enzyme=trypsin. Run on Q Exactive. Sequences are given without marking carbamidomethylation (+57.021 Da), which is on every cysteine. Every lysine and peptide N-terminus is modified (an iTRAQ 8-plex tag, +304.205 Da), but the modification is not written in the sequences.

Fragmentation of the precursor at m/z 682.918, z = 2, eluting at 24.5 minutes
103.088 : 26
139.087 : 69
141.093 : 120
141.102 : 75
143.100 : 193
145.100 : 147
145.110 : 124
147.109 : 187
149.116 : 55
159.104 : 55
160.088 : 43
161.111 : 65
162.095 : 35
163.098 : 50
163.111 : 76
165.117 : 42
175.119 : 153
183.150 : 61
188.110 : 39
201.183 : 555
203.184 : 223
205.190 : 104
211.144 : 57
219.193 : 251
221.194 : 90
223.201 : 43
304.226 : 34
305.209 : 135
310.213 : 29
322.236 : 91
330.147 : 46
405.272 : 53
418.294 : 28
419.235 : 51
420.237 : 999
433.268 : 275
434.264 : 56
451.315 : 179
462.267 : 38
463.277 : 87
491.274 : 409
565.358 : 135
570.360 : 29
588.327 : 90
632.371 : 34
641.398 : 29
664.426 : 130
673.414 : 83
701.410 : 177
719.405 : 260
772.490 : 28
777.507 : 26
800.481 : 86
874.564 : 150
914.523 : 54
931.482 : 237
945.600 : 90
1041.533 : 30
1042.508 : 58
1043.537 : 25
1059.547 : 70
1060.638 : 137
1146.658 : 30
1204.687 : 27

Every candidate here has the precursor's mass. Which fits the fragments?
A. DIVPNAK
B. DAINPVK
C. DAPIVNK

Best fit: C
Matched b and y fragment ions: 4 for A, 6 for B and 12 for C.

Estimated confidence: high, 99%
What each peak is:
  451.32 y1 +K
  565.36 y2 +N
  664.43 y3 +V
  777.51 y4 +I
  874.56 y5 +P
  945.60 y6 +A
  420.24 b1 +D
  491.27 b2 +A
  588.33 b3 +P
  701.41 b4 +I
  800.48 b5 +V
  914.52 b6 +N
  463.28 a2
  673.41 a4
  310.21 internal PIV
  305.21 whole tag